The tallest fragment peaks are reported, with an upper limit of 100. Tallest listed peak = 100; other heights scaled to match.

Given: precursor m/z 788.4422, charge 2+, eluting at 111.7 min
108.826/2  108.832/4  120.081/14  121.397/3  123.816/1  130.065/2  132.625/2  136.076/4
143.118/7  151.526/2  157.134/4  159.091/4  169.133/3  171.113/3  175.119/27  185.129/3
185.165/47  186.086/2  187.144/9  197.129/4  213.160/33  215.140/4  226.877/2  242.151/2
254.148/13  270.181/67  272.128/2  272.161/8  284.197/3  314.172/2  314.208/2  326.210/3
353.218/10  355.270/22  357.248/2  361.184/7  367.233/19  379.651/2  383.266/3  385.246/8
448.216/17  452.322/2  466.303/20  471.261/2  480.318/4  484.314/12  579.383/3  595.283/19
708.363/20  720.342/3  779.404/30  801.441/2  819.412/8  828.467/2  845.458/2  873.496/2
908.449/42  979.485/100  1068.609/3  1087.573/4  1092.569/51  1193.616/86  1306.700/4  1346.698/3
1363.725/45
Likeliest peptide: VLGLTIAEALFSADR
Certainty: 99%
Mods: none | Intensity explained: 87% | Bond coverage: 12 of 14 | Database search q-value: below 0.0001 | Protein: Ribonuclease 3 (rnc, A1AZ39)
Ions assigned: y(1) +R = 175.119, y(3) +AD = 361.184, y(4) +S = 448.216, y(5) +F = 595.283, y(6) +L = 708.363, y(7) +A = 779.404, y(8) +E = 908.449, y(9) +A = 979.485, y(10) +I = 1092.569, y(11) +T = 1193.616, y(12) +L = 1306.700, y(13) +G = 1363.725, b(2) +VL = 213.160, b(3) +G = 270.181, b(4) +L = 383.266, b(5) +T = 484.314, y(13)-NH3 = 1346.698, b(5)-H2O = 466.303, b(6)-H2O = 579.383, a(2) = 185.165, a(4) = 355.270, internal-LG-CO = 143.118, internal-IA-CO = 157.134, internal-LG = 171.113, internal-IA = 185.129, internal-LT-CO = 187.144, internal-LT-H2O = 197.129, internal-LT = 215.140, internal-GLT-H2O = 254.148, internal-GLT = 272.161, internal-LGL = 284.197, internal-IAE = 314.172, internal-LGLT = 385.246, Imm-F = 120.081

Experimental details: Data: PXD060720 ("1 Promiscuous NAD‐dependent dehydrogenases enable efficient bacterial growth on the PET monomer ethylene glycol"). Organism: Paracoccus denitrificans SD1. The sample: material: cells. Proteins were proteolysed with trypsin. The fragmentation method was HCD, and the measurements were made on Orbitrap Exploris 480.